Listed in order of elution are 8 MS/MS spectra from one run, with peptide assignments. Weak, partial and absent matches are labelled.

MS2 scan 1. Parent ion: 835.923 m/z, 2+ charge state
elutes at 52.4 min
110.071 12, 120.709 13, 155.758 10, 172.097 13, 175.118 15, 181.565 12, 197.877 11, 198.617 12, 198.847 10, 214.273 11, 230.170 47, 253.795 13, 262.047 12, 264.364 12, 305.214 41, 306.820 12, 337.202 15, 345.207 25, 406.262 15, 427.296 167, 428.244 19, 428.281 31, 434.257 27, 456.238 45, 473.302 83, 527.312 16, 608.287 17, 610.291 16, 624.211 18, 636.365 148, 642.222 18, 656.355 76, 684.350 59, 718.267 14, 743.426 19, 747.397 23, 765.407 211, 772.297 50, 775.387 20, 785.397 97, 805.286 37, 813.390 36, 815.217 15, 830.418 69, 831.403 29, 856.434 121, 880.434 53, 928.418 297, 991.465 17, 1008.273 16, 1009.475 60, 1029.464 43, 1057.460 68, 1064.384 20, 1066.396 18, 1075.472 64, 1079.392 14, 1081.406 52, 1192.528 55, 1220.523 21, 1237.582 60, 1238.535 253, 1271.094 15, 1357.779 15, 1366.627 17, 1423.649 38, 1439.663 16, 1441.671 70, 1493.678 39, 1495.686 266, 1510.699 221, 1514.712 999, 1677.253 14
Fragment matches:
  743.426 y3
  1237.582 y7
  434.257 b1
  684.350 b3
  813.390 b4
  928.418 b5
  1057.460 b6
  1220.523 b7
  610.291 y7-H2O++
  406.262 a1
  656.355 a3
  785.397 a4
  1029.464 a6
  1192.528 a7
  305.214 intact tag
Best hit: (tmtpro)-EVEEDEYK(tmtpro), carrying a sodium ion in place of a proton (+21.982 Da) at an undetermined site, probability 90%
Source protein: Endoplasmin (Hsp90b1, P08113) | Neutral mass: 1669.831 Da

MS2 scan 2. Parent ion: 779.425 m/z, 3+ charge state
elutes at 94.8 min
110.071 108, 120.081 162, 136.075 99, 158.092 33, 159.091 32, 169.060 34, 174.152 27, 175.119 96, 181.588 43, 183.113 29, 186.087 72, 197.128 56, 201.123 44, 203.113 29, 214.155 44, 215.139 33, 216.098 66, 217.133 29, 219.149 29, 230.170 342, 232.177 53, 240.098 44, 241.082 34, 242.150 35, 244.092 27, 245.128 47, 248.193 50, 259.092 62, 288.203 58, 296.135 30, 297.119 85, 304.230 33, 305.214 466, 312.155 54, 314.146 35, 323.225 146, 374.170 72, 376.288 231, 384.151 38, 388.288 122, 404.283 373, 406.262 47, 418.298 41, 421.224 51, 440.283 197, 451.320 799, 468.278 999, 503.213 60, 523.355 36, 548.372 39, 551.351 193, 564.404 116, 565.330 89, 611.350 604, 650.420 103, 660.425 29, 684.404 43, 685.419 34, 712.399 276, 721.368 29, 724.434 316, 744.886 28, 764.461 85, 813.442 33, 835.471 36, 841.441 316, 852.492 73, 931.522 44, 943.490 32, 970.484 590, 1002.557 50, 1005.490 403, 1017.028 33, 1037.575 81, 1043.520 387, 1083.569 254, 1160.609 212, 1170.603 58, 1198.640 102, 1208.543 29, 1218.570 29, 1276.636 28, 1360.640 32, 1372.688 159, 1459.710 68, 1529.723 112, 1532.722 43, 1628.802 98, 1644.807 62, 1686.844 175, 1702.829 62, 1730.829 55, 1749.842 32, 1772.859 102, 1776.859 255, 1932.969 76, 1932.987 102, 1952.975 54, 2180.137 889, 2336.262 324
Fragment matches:
  451.320 y1
  564.404 y2
  1037.575 y6
  1372.688 y9
  1459.710 y10
  1686.844 y13
  1932.987 y15
  404.283 b1
  551.351 b2
  650.420 b3
  764.461 b5
  1198.640 b9
  1644.807 b13
  1772.859 b14
  376.288 a1
  523.355 a2
  2336.262 precursor
  120.081 Imm-F
  305.214 intact tag
Best hit: (tmtpro)-VFVGGLSPDTSEEQIK(tmtpro) and a sodium ion in place of a proton (+21.982 Da), position not fixed by the fragments, probability 90%
Source protein: Heterogeneous nuclear ribonucleoprotein D-like (Hnrnpdl, Q9Z130) | Neutral mass: 2335.253 Da

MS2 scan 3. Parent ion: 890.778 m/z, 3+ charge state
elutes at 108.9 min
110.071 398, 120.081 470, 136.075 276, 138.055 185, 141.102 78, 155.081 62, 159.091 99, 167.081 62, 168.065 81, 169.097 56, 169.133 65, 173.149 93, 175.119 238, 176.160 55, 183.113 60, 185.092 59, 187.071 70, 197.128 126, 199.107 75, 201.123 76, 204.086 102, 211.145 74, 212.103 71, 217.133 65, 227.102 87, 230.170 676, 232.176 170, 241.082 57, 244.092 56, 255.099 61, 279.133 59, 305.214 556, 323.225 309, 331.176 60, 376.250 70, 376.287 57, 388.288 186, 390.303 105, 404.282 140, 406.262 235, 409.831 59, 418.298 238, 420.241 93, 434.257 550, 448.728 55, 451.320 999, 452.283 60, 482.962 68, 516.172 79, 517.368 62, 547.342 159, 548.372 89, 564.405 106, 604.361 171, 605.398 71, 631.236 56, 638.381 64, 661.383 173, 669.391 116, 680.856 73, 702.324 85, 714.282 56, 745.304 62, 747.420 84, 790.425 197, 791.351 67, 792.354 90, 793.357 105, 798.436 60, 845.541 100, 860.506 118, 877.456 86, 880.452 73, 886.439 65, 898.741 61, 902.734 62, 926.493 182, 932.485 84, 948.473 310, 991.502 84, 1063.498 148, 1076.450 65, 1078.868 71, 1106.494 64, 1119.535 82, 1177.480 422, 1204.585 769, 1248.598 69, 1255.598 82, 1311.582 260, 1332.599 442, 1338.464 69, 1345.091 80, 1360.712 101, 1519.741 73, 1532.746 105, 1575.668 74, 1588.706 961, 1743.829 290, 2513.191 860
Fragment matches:
  451.320 y1
  669.391 y3
  948.473 y6
  1063.498 y7
  1360.712 y10
  680.856 y10++
  1532.746 y12
  434.257 b1
  547.342 b2
  604.361 b3
  661.383 b4
  790.425 b5
  877.456 b6
  991.502 b7
  406.262 a1
  244.092 internal GGE
  120.081 Imm-F
  305.214 intact tag
Best hit: (tmtpro)-ELGGESNFGDALLDAGESMK(tmtpro) and a sodium ion in place of a proton (+21.982 Da), position not fixed by the fragments, probability 90%
Source protein: Endophilin-A2 (Sh3gl1, Q62419) | Neutral mass: 2669.312 Da

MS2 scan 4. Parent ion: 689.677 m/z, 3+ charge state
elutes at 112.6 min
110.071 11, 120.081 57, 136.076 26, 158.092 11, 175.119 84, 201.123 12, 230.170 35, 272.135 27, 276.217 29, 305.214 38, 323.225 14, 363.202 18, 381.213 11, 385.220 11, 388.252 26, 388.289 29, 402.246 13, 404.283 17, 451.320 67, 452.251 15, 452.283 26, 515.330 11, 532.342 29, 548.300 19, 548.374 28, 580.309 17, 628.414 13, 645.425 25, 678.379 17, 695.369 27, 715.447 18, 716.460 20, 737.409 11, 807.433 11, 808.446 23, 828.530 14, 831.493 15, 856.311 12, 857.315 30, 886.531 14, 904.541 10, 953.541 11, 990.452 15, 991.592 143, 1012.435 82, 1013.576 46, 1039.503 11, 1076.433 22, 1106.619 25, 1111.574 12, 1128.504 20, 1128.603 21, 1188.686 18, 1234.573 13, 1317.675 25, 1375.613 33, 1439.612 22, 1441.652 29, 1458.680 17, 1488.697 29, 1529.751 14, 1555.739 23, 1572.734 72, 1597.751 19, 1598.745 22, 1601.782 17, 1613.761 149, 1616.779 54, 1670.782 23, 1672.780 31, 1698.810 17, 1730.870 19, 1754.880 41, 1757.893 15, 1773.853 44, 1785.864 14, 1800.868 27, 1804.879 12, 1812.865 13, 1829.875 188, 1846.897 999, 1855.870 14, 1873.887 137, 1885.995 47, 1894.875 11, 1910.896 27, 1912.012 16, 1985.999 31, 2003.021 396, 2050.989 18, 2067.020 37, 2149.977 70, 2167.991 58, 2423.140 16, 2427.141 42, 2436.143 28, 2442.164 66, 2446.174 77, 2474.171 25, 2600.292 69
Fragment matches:
  175.119 y1
  402.246 y3
  515.330 y4
  628.414 y5
  715.447 y6
  828.530 y7
  991.592 y8
  1106.619 y9
  452.251 b1
  1076.433 b6
  1439.612 b9
  158.092 y1-NH3
  272.135 y2-NH3
  385.220 y3-NH3
  1597.751 y13-H2O
  1598.745 y13-NH3
  1012.435 b6-CH4SO
  1375.613 b9-CH4SO
  1488.697 b10-CH4SO
  1601.782 b11-CH4SO
  2067.020 precursor
  136.076 Imm-Y
  305.214 intact tag
Best hit: (tmtpro)-M(ox)PC(cam)TEDYLSLILNR plus a sodium ion in place of a proton (+21.982 Da), site not determined, probability 40%; else something else, probability 60%
Neutral mass: 2066.009 Da

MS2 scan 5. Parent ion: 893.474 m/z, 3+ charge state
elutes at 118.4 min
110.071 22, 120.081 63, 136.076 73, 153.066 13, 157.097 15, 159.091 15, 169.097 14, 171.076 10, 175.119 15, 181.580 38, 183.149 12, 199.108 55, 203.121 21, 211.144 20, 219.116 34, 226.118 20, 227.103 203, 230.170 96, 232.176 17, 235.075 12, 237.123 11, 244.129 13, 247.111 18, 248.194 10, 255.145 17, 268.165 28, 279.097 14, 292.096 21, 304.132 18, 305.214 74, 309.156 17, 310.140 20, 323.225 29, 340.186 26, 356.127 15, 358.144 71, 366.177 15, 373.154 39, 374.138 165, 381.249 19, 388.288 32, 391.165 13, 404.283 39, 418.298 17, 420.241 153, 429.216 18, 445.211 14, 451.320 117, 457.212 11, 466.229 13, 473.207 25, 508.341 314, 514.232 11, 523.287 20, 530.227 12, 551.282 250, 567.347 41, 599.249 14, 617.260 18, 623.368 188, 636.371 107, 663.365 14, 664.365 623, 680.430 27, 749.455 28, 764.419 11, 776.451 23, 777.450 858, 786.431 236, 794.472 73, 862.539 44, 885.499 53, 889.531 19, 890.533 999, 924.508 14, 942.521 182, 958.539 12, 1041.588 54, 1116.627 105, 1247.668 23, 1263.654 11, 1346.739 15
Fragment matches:
  451.320 y1
  508.341 y2
  623.368 y3
  786.431 y4
  885.499 y5
  942.521 y6
  1041.588 y7
  420.241 b1
  551.282 b2
  664.365 b3
  777.450 b4
  890.533 b5
  1116.627 b7
  1247.668 b8
  1346.739 b9
  523.287 a2
  636.371 a3
  749.455 a4
  862.539 a5
  157.097 internal VG
  183.149 internal LP-CO
  199.108 internal PE-CO
  211.144 internal LP
  219.116 internal M(ox)V-CO
  226.118 internal VGS-H2O
  227.103 internal PE
  235.075 internal SM(ox)
  244.129 internal VGS
  247.111 internal M(ox)V
  279.097 internal YN(deam)
  292.096 internal GSM(ox)
  304.132 internal M(ox)VG
  340.186 internal LPE
  358.144 internal PEM
  391.165 internal VGSM(ox)
  457.212 internal PEMV
  514.232 internal PEMVG
  136.076 Imm-Y
  305.214 intact tag
Best hit: (tmtpro)-DMIILPEMVGSM(ox)VGVYN(deam)GK(tmtpro), probability 90%; else (tmtpro)-DMIILPEM(ox)VGSMVGVYN(deam)GK(tmtpro), probability 5%
Explained intensity: 82% | Cleavages seen: 15 of 18 | Source protein: Small ribosomal subunit protein uS19 (Rps15, P62843) | Neutral mass: 2677.400 Da

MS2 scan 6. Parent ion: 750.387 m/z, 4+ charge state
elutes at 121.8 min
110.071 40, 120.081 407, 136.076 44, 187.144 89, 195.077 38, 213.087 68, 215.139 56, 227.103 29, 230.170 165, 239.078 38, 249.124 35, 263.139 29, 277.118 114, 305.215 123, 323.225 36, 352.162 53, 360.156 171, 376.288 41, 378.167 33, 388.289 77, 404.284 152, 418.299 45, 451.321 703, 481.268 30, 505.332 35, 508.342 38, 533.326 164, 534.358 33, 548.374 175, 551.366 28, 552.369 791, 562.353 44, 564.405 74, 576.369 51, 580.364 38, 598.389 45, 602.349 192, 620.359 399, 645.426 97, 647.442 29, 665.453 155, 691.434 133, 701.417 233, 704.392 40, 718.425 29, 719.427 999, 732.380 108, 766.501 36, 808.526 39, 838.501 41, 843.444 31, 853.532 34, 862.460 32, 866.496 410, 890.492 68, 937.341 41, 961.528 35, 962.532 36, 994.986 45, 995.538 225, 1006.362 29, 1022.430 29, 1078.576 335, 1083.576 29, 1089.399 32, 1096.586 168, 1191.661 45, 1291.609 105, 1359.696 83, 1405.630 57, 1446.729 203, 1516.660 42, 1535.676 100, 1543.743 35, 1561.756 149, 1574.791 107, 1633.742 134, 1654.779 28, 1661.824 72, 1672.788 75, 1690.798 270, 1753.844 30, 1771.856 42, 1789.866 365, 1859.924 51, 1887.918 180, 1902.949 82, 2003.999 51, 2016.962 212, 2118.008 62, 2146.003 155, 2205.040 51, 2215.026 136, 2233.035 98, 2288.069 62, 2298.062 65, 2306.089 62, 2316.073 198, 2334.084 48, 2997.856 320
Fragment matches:
  451.321 y1
  552.369 y2
  665.453 y3
  766.501 y4
  853.532 y5
  1561.756 y11
  1690.798 y12
  1789.866 y13
  1902.949 y14
  2003.999 y15
  404.284 b1
  533.326 b2
  620.359 b3
  719.427 b4
  866.496 b5
  995.538 b6
  1096.586 b7
  1574.791 b11
  1661.824 b12
  1887.918 b14
  2016.962 b15
  2146.003 b16
  2233.035 b17
  2334.084 b18
  534.358 y2-H2O
  647.442 y3-H2O
  1543.743 y11-H2O
  1672.788 y12-H2O
  1771.856 y13-H2O
  602.349 b3-H2O
  701.417 b4-H2O
  1078.576 b7-H2O
  1191.661 b8-H2O
  2215.026 b17-H2O
  2316.073 b18-H2O
  376.288 a1
  505.332 a2
  691.434 a4
  838.501 a5
  1859.924 a14
  2118.008 a16
  2205.040 a17
  2306.089 a18
  187.144 internal TL-CO
  215.139 internal TL
  227.103 internal PE
  249.124 internal FE-CO
  277.118 internal FE
  360.156 internal FET-H2O
  378.167 internal FET
  120.081 Imm-F
  305.215 intact tag
Best hit: (tmtpro)-VESVFETLVEDSPEEESTLTK(tmtpro) plus a sodium ion in place of a proton (+21.982 Da), site not determined, probability 90%
Source protein: Hypoxia up-regulated protein 1 (Hyou1, Q9JKR6) | Neutral mass: 2997.519 Da

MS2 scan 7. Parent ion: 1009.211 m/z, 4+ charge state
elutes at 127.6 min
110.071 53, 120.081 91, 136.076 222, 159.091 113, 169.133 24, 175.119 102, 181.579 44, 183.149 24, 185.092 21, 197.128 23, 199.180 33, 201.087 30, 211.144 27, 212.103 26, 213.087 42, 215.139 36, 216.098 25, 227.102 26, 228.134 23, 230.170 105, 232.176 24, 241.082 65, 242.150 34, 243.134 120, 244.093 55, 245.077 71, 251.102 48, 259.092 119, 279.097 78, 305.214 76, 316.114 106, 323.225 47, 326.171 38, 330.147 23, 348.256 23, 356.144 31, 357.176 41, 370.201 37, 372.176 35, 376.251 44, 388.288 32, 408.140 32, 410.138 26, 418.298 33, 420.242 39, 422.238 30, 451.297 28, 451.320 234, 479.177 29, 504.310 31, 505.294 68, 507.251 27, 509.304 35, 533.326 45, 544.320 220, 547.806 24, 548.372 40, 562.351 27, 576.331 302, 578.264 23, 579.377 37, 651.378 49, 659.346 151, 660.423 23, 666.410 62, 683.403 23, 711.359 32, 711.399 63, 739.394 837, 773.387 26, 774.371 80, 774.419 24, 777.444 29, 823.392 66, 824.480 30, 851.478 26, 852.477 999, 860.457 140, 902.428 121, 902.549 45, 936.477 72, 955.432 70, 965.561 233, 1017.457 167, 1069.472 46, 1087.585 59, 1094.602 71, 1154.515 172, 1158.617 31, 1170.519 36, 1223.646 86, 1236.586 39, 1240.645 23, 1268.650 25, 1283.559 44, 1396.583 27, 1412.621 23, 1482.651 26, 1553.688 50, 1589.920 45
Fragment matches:
  175.119 y1
  544.320 y4
  659.346 y5
  773.387 y6
  902.428 y7
  1017.457 y8
  1154.515 y9
  1283.559 y10
  1482.651 y12
  1553.688 y13
  376.251 b1
  505.294 b2
  576.331 b3
  739.394 b4
  852.477 b5
  965.561 b6
  1094.602 b7
  1223.646 b8
  348.256 a1
  711.399 a4
  824.480 a5
  201.087 internal EA
  215.139 internal IE-CO
  216.098 internal QD-CO
  241.082 internal EE-H2O
  242.150 internal IQ
  243.134 internal IE
  244.093 internal QD
  245.077 internal DE
  251.102 internal YD-CO
  259.092 internal EE
  279.097 internal YD
  316.114 internal DEA
  357.176 internal IQD
  372.176 internal IEE
  408.140 internal YDE
  410.138 internal MYD
  479.177 internal YDEA
  110.071 Imm-H
  136.076 Imm-Y
  305.214 intact tag
Best hit: (tmtpro)-AEAYLIEEMYDEAIQDYEAAQEHN(deam)ENDQQIR, probability 85%; else (tmtpro)-AEAYLIEEMYDEAIQDYEAAQEHNEN(deam)DQQIR, probability 10%
Explained intensity: 66% | Cleavages seen: 18 of 30 | Source protein: DnaJ homolog subfamily C member 3 (Dnajc3, Q91YW3) | Neutral mass: 4032.815 Da

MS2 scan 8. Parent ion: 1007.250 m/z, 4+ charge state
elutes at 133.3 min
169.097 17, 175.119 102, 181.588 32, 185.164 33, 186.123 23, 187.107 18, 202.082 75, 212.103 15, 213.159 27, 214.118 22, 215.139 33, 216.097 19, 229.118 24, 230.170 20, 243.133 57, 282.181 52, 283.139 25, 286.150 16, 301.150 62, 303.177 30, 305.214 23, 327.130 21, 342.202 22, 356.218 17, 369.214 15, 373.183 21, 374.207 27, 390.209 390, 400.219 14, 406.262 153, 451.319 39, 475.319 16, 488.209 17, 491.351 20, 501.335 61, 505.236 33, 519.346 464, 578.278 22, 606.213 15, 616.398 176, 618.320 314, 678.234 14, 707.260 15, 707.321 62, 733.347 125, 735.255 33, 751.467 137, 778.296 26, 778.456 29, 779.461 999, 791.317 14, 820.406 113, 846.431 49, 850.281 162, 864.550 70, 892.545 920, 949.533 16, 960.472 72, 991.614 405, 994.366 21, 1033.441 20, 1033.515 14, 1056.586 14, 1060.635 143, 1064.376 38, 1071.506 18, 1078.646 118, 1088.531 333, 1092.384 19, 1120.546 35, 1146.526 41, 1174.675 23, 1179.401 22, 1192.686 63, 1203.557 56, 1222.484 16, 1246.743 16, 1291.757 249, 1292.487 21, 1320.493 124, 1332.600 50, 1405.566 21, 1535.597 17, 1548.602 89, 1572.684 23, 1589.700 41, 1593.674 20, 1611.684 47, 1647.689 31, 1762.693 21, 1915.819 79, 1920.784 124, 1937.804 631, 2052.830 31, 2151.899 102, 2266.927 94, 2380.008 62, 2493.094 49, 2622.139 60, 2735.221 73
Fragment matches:
  175.119 y1
  303.177 y2
  390.209 y3
  505.236 y4
  618.320 y5
  733.347 y6
  846.431 y7
  960.472 y8
  1088.531 y10
  1203.557 y11
  1332.600 y12
  1589.700 y14
  1937.804 y17
  2052.830 y18
  2151.899 y19
  2266.927 y20
  2380.008 y21
  2493.094 y22
  2622.139 y23
  2735.221 y24
  406.262 b1
  519.346 b2
  616.398 b3
  779.461 b4
  892.545 b5
  991.614 b6
  1078.646 b7
  1192.686 b8
  1291.757 b9
  286.150 y2-NH3
  373.183 y3-NH3
  488.209 y4-NH3
  301.150 y5-NH3++
  1071.506 y10-NH3
  1572.684 y14-NH3
  1920.784 y17-NH3
  501.335 b2-H2O
  1060.635 b7-H2O
  1174.675 b8-H2O
  491.351 a2
  751.467 a4
  864.550 a5
  169.097 internal VS-H2O
  185.164 internal LV-CO
  186.123 internal NV-CO
  187.107 internal VS
  202.082 internal SN
  212.103 internal PN
  213.159 internal LV
  214.118 internal NV
  215.139 internal IE-CO
  216.097 internal SQ
  229.118 internal LD
  243.133 internal IE
  327.130 internal DPN
  342.202 internal VIE
  356.218 internal IEL
  374.207 internal LPY
  400.219 internal VSNV
  606.213 internal PND(na)QE
  735.255 internal PND(na)QEE
  305.214 intact tag
Best hit: (tmtpro)-TLPYLVSNVIELLDVDPNDQEEDGANIDLDSQR + a sodium ion in place of a proton (+21.982 Da) (site open), probability 90%
Source protein: 26S proteasome regulatory subunit 6A (Psmc3, O88685) | Neutral mass: 4024.971 Da

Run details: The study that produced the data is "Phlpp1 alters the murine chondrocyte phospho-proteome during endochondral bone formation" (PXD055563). The sample is from Mus musculus. Conditions of this sample: material: chondrocytes; extract: total protein (unenriched); fraction: 07. For digestion, trypsin was used. Instrument = Orbitrap Fusion Lumos.